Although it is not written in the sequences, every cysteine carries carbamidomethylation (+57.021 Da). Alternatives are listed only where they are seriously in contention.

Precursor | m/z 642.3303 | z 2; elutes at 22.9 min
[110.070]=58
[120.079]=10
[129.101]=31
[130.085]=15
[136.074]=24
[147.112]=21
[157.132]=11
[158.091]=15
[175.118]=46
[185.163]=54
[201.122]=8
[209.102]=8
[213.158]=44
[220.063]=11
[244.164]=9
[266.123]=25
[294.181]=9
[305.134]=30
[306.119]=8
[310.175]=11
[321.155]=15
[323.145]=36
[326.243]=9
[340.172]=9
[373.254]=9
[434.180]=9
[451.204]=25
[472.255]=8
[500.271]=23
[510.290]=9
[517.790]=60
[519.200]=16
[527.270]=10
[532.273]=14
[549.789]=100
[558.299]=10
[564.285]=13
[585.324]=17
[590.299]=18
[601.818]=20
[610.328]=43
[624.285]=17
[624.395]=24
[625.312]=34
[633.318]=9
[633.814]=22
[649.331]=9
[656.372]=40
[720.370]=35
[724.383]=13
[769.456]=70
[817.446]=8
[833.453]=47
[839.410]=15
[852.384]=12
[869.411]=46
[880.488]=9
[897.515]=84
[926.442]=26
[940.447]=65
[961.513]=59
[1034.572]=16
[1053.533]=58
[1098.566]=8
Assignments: 175.118 (y1 +R); 373.254 (y3 +VV); 649.331 (y5 +M(ox)E); 720.370 (y6 +A); 833.453 (y7 +L); 961.513 (y8 +Q); 1098.566 (y9 +H); 549.789 (y9++); 323.145 (b3 +NAH); 451.204 (b4 +Q); 564.285 (b5 +L); 656.372 (y6-CH4SO); 769.456 (y7-CH4SO); 897.515 (y8-CH4SO); 472.255 (y8-H2O++); 1034.572 (y9-CH4SO); 517.790 (y9-CH4SO++); 305.134 (b3-H2O); 306.119 (b3-NH3); 434.180 (b4-NH3); 158.091 (a2); 610.328 (precursor-CH4SO++); 633.318 (precursor-H2O++); 633.814 (precursor-NH3++); 110.070 (immonium H)
ID: NAHQLAM(ox)EVVR, very high, 99%
Modified residues: oxidation on M7 | Molecular formula: C53H90N18O17S | Precursor mass error: +0.7 ppm | Intensity explained: 52% | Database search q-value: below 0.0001 | Order not fixed by the main ion series: N1-A2, M7-E8

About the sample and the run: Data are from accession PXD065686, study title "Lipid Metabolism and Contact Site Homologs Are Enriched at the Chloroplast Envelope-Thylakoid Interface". Source species: Lathyrus oleraceus. Sample details: material: chloroplast membrane fraction; extract: sucrose gradient membrane fraction, in-gel tryptic digest. Enzymatic digestion was performed using trypsin. The experiment used Orbitrap Eclipse as its mass spectrometer.